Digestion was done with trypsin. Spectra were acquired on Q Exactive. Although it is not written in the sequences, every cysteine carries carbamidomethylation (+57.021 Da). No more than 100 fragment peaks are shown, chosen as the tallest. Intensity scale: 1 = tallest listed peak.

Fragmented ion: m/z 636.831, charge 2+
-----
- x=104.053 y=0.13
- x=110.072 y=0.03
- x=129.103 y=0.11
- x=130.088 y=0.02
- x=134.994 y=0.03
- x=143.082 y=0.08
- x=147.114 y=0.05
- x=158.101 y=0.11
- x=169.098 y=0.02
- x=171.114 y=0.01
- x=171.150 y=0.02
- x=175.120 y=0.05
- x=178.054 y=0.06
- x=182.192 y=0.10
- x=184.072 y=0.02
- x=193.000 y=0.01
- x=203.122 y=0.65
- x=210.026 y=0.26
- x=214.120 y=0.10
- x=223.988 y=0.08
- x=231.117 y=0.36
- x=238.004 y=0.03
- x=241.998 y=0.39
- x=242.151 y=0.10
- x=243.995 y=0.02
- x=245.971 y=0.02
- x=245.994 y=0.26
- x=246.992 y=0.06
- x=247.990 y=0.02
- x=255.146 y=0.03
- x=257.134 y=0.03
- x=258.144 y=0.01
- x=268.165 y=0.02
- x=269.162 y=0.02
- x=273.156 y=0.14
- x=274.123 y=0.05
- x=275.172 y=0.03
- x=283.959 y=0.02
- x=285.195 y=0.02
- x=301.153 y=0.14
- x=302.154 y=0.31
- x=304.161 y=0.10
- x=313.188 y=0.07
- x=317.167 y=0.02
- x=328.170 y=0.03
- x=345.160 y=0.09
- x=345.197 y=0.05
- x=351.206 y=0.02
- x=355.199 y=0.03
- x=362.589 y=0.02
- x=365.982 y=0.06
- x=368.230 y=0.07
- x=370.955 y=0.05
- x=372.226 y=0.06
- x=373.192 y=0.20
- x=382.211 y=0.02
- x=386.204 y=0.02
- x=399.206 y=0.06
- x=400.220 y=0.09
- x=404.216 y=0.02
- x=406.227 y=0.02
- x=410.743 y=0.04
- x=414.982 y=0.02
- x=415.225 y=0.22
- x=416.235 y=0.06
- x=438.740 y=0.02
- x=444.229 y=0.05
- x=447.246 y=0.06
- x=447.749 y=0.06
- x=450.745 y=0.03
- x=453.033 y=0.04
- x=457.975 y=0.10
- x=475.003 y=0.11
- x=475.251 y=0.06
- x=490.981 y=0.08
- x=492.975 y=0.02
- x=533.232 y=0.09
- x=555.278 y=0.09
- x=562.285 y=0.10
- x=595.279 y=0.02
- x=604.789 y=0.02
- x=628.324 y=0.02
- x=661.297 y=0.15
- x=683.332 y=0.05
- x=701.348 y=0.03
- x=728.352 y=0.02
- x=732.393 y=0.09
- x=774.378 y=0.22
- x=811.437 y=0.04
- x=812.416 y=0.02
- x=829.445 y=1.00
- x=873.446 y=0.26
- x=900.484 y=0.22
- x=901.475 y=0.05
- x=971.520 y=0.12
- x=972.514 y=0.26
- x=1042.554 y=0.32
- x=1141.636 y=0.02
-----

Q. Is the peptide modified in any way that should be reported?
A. No, none.

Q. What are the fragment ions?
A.
m/z 147.114: y1 +K
m/z 275.172: y2 +Q
m/z 404.216: y3 +E
m/z 475.251: y4 +A
m/z 562.285: y5 +S
m/z 732.393: y7 +GI
m/z 829.445: y8 +P
m/z 415.225: y8(2+)
m/z 900.484: y9 +A
m/z 450.745: y9(2+)
m/z 971.520: y10 +A
m/z 1042.554: y11 +A
m/z 1141.636: y12 +V
m/z 231.117: b2 +MV
m/z 302.154: b3 +A
m/z 373.192: b4 +A
m/z 444.229: b5 +A
m/z 129.103: y1-H2O
m/z 130.088: y1-NH3
m/z 258.144: y2-NH3
m/z 386.204: y3-H2O
m/z 811.437: y8-H2O
m/z 812.416: y8-NH3
m/z 203.122: a2
m/z 345.197: a4
m/z 416.235: a5
m/z 628.324: precursor-NH3(2+)
m/z 143.082: internal-AA
m/z 169.098: internal-AP
m/z 171.114: internal-VA
m/z 214.120: internal-AAA
m/z 242.151: internal-VAA
m/z 268.165: internal-PGI
m/z 313.188: internal-VAAA
m/z 355.199: internal-PGIS
m/z 555.278: internal-PGISAE
m/z 104.053: immonium M

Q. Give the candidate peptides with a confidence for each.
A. MVAAAPGISAEQK
Certainty: probable
Close rivals: none in contention

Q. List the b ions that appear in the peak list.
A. b2, b3, b4 and b5.